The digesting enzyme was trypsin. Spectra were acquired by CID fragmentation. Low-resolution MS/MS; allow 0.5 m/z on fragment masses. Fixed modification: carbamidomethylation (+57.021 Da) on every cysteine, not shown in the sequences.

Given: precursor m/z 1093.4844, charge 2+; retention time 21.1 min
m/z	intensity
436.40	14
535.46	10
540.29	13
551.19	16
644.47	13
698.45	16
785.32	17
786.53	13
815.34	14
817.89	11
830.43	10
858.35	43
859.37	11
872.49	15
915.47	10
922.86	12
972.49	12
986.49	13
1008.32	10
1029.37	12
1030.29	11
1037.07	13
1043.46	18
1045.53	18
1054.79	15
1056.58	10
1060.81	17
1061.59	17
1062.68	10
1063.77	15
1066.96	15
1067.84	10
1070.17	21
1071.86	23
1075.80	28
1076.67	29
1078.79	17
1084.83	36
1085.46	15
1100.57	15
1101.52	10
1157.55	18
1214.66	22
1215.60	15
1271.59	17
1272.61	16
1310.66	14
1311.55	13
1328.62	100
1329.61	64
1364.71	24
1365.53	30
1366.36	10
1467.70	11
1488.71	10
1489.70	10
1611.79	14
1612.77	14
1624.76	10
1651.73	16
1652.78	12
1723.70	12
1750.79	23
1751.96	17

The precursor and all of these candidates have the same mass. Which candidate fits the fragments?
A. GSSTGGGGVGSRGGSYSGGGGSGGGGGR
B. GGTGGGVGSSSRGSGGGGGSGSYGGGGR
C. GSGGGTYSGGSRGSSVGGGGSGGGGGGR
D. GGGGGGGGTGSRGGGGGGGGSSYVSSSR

Result: D, GGGGGGGGTGSRGGGGGGGGSSYVSSSR.

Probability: 0.99
Fragment ions: 535.46: y5, 540.29: b9-H2O, 698.45: y6, 785.32: y7, 830.43: a12, 858.35: b12, 859.37: b12 13C, 872.49: y8, 915.47: b13, 972.49: b14, 986.49: y10, 1029.37: b15, 1043.46: y11, 1084.83: p-H2O++, 1100.57: y12, 1101.52: y12 13C, 1157.55: y13, 1214.66: y14, 1215.60: y14 13C, 1271.59: y15, 1272.61: y15 13C, 1328.62: y16, 1329.61: y16 13C, 1467.70: y17-NH3, 1488.71: b22, 1489.70: b22 13C, 1611.79: y19-NH3, 1612.77: y19-NH3 13C, 1651.73: b23, 1652.78: b23 13C, 1750.79: b24, 1751.96: b24 13C